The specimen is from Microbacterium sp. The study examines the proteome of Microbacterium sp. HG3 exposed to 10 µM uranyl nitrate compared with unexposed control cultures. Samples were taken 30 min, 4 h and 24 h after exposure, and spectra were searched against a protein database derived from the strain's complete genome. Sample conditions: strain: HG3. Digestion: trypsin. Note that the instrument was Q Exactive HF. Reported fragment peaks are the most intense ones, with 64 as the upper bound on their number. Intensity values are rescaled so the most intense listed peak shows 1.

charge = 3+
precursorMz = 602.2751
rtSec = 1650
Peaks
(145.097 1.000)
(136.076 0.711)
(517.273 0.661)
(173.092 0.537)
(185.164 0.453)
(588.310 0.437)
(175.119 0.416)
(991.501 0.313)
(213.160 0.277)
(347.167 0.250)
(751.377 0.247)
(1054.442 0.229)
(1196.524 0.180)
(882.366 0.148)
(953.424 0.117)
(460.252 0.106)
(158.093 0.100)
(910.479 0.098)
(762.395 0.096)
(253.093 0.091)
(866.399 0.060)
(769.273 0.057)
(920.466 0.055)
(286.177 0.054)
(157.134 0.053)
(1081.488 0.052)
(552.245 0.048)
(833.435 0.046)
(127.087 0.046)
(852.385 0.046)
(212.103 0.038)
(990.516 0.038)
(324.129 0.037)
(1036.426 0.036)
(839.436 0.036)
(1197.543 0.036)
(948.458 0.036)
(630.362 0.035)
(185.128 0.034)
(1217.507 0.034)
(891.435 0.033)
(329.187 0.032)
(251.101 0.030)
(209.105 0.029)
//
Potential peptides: {"TALADHDQSDYAGLGDR": "99%"}
Calculated mass: 1803.8024 Da; Cleavages seen: 12 of 16; Measured neutral mass: 1803.803 Da
Assigned peaks:
y1 175.119
y3 347.167
y4 460.252
y5 517.273
y6 588.310
y7 751.377
y8 866.399
y9 953.424
y10 1081.488
y11 1196.524
b2 173.092
b3 286.177
b8 852.385
b10 1054.442
b11 1217.507
y1-NH3 158.093
b10-H2O 1036.426
a2 145.097
internal AL-CO 157.134
internal AL 185.128
internal DH 253.093
internal ADH 324.129
imm Y 136.076